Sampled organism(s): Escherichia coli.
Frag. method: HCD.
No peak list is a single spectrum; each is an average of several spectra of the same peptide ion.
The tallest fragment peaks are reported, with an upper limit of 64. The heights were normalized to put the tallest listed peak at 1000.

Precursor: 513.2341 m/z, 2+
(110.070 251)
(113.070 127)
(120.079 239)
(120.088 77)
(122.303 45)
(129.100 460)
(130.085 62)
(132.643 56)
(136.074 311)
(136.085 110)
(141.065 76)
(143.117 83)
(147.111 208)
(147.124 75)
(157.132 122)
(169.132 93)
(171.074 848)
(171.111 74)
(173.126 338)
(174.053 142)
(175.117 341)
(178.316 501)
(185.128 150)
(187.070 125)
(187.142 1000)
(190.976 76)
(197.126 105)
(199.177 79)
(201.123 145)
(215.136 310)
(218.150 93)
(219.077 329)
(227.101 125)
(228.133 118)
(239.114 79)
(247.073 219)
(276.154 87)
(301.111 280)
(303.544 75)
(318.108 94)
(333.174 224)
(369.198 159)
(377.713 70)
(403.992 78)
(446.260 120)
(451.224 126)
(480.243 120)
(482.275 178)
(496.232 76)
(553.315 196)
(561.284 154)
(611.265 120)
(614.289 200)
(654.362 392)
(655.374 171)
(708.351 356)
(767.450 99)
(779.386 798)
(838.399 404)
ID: N[+0.9840]MAFDLGEK [secure, 99%]
Mods: deamidation on N1; Bonds covered: 7 of 8; Protein match: 7alpha-hydroxysteroid dehydrogenase (hdhA, P0AET8); Position in protein: 172-180; Organism: Escherichia coli
Annotation: y1 (147.111), y2 (276.154), y3 (333.174), y4 (446.260), y5 (561.284), y6 (708.351), y7 (779.386), b2 (247.073), b3 (318.108), y1-H2O (129.100), y1-NH3 (130.085), a2 (219.077), immonium F (120.079)